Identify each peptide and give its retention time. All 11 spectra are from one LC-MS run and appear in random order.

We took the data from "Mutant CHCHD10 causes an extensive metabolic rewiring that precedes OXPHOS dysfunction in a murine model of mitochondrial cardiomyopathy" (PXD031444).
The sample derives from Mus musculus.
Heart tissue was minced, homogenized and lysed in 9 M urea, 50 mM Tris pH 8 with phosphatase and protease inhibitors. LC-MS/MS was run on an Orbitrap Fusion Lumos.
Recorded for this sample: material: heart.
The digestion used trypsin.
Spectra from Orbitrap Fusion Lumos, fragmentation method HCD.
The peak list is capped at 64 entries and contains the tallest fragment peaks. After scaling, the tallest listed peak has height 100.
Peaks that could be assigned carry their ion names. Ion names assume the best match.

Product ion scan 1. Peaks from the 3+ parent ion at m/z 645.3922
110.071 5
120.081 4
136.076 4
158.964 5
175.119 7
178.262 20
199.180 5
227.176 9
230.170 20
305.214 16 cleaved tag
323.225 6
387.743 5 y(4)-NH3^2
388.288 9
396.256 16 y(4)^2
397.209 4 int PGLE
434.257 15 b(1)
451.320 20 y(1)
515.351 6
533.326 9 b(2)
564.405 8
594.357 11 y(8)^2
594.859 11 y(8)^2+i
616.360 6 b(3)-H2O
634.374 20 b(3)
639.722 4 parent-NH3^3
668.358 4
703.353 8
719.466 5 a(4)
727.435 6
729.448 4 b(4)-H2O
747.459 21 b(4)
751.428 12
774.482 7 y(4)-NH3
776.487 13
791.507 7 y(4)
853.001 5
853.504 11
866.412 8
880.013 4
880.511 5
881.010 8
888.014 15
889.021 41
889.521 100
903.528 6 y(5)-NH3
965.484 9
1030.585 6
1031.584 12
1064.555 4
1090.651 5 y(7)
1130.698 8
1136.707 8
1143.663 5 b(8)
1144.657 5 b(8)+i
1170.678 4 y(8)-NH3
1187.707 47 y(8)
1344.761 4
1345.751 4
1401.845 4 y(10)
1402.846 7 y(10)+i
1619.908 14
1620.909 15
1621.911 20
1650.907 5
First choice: (tmtpro)-EVTIPGLEPSRK(tmtpro) 0.99
RT: 56.5 min

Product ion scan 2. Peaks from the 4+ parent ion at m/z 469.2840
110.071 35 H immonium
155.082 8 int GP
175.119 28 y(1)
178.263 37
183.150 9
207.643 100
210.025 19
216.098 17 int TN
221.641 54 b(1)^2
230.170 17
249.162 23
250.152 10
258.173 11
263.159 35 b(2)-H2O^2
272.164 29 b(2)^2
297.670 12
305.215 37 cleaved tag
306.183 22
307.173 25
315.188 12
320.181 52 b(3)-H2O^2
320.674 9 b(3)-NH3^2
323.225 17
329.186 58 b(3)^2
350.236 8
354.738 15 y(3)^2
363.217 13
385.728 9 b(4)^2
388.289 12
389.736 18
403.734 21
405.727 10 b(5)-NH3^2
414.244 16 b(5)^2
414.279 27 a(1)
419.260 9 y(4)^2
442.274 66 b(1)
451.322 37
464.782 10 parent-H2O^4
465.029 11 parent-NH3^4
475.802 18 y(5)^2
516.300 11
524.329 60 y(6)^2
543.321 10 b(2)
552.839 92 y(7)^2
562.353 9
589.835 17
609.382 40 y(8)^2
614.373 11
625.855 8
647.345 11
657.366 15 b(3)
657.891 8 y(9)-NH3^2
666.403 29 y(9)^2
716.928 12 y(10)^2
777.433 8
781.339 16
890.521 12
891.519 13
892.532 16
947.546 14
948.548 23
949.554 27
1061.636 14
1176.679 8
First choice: (tmtpro)-HTNLGPLETK(tmtpro)R 0.99
RT: 29.1 min

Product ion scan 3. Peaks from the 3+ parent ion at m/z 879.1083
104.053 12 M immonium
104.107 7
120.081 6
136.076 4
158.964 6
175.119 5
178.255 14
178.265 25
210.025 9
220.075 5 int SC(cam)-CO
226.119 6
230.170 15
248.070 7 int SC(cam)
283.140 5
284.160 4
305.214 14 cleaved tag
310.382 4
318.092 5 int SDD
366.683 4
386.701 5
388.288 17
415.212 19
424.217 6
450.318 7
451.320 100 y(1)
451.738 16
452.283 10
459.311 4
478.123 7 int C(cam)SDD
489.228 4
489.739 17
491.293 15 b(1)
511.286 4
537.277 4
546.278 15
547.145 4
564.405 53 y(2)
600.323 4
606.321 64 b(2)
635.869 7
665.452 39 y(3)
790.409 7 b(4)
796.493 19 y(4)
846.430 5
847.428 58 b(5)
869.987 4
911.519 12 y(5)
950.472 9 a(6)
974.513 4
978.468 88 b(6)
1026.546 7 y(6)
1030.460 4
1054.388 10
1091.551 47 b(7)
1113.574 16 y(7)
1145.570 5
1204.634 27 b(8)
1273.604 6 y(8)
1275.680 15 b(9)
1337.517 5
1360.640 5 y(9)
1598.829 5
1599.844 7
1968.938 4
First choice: (tmtpro)-WDPSGMLLASC(cam)SDDMTLK(tmtpro) 0.99
RT: 95.7 min

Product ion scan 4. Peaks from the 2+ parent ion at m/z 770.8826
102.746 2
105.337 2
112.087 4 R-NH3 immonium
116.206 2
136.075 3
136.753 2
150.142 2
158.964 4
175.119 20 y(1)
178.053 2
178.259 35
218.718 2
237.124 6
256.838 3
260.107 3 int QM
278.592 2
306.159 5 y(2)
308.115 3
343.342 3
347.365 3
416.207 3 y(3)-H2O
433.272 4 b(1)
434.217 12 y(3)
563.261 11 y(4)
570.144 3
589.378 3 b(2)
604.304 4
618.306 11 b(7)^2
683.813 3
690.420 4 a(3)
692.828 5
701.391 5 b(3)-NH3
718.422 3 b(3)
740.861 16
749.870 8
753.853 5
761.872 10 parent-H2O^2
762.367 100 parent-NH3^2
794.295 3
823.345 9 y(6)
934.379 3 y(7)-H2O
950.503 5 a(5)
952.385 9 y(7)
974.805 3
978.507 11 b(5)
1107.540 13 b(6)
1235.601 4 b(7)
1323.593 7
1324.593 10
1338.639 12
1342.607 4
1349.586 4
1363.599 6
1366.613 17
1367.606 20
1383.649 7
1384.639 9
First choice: (tmtpro)-QREMEEQMR 0.99
RT: 14.8 min

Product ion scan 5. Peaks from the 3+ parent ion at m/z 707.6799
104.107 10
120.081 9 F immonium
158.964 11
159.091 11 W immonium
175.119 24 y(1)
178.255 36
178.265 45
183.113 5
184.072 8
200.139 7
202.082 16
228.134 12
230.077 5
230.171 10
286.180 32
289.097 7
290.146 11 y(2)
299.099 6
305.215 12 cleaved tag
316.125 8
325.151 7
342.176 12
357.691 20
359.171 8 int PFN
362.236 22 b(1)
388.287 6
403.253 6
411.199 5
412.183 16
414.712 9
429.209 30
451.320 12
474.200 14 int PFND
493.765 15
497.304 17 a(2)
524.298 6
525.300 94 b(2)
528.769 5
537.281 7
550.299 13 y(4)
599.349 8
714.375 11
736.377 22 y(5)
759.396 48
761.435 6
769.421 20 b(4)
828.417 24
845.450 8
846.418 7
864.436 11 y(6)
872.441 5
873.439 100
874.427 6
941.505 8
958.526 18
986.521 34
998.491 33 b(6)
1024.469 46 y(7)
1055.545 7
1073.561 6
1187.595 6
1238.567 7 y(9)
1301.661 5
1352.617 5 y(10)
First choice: (tmtpro)-GYPFNDVC(cam)QWFIDR 0.99
RT: 99.5 min

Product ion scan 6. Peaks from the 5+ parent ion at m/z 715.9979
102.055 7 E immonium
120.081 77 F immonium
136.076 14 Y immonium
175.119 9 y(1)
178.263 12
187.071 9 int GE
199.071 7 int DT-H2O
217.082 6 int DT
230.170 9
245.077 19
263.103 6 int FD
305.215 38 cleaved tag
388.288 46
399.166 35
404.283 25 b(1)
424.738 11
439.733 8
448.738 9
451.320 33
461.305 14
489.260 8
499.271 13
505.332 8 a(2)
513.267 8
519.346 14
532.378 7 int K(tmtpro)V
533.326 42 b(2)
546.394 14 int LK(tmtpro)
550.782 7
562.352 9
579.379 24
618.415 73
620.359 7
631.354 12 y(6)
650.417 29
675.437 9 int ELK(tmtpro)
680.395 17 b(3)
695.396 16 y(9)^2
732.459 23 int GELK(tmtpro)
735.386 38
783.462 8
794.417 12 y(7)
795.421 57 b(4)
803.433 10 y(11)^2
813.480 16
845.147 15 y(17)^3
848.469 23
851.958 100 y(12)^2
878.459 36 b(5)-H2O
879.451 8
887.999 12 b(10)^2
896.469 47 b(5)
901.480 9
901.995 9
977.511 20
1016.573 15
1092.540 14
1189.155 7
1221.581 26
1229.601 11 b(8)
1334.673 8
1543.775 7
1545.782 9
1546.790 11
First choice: (tmtpro)-VEFDTFGELK(tmtpro)VPTDK(tmtpro)YYGAQTVR 0.99
RT: 79.7 min

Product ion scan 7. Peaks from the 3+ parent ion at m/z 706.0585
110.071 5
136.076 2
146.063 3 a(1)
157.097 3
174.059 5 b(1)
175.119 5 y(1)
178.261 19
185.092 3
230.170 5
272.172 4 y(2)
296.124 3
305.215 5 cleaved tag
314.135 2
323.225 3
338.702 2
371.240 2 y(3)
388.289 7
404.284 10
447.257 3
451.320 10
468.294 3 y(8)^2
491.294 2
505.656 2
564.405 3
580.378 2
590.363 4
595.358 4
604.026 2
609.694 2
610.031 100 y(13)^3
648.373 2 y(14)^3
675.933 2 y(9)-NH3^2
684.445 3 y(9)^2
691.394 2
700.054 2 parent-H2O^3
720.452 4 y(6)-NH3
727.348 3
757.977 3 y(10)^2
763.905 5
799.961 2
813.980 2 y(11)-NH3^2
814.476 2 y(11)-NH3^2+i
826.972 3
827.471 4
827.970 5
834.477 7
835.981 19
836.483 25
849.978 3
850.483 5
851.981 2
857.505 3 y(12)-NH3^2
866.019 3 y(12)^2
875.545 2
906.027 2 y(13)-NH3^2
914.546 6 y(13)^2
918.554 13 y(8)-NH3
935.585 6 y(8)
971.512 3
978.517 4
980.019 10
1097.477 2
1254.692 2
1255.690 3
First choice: (ac)-MDPSEFK(tmtpro)PTPLRVPR 0.99
RT: 65.6 min

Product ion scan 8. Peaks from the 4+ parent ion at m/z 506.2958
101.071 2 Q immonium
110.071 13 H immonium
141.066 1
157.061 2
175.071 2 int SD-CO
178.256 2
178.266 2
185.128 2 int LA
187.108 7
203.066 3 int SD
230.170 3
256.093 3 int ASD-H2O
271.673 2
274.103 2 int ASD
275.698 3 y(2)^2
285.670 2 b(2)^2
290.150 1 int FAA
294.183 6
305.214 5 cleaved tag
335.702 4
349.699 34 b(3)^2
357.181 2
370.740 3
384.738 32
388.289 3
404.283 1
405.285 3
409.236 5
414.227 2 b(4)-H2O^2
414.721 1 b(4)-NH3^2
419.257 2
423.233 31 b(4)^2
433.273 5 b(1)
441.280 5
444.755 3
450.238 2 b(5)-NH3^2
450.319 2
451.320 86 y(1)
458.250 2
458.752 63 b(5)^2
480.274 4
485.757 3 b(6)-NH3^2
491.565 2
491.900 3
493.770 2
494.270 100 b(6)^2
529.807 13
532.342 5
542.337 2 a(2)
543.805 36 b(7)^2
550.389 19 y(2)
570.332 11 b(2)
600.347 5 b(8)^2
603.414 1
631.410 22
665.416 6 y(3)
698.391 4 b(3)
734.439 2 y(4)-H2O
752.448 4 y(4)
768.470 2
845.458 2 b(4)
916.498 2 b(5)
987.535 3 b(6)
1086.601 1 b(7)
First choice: (tmtpro)-QHQFAAVLASDVK(tmtpro) 0.99
RT: 56.7 min

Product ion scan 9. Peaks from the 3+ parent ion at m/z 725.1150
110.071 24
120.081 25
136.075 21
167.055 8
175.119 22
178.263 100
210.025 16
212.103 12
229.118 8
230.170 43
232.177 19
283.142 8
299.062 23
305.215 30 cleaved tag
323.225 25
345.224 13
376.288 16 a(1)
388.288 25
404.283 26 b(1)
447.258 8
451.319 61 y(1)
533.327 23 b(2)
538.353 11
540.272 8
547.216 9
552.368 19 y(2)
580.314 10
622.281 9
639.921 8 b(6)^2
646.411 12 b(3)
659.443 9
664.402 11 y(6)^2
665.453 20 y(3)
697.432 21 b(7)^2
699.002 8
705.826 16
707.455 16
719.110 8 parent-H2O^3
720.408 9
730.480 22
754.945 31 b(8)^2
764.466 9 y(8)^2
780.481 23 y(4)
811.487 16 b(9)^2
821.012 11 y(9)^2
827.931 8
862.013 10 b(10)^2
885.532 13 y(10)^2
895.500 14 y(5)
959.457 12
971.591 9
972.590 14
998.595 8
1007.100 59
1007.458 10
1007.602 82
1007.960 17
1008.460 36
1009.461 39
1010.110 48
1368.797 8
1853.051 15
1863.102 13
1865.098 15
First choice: (tmtpro)-VELSLK(tmtpro)DDLTK(tmtpro) 0.99
RT: 70.3 min

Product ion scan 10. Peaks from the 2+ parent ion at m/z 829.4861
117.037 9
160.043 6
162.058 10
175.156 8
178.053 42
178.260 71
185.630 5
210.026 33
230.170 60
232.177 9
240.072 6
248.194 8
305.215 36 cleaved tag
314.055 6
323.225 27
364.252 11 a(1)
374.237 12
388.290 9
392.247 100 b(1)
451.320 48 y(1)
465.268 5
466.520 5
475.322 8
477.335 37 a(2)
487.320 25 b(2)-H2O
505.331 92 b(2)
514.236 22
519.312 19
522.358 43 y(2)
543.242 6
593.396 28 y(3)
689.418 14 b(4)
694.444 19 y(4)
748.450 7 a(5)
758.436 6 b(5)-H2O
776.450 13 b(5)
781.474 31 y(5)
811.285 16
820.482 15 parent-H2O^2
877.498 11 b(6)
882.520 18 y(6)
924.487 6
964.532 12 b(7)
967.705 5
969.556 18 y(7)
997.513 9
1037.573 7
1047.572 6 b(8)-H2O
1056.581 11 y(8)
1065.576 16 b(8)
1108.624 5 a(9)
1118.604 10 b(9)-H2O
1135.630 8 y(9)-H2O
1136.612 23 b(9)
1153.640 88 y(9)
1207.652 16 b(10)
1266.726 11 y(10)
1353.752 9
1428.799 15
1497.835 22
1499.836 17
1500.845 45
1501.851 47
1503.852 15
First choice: (tmtpro)-SLPSSTSTAAK(tmtpro) 0.99
RT: 31.2 min

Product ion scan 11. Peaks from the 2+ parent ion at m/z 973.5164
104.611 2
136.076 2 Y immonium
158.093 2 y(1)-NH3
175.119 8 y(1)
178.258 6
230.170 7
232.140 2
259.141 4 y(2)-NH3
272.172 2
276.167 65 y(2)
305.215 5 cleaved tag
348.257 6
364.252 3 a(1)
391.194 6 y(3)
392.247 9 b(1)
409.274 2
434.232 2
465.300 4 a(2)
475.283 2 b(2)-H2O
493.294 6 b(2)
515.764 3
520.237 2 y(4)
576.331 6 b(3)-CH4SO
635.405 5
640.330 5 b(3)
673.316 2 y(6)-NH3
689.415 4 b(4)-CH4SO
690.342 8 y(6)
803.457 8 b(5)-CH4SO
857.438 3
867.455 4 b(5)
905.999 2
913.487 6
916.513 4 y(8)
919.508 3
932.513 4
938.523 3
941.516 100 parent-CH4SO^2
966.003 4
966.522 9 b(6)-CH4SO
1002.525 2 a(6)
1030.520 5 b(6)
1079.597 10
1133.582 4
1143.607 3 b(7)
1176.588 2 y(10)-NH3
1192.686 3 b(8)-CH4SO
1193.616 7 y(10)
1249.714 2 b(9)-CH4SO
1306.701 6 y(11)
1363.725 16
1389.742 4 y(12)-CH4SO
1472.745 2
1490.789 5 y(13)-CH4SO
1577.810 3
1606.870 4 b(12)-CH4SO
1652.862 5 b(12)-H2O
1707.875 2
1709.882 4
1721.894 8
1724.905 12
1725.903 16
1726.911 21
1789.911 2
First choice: (tmtpro)-STM(ox)INYLLGLEDTR 0.99
RT: 81.2 min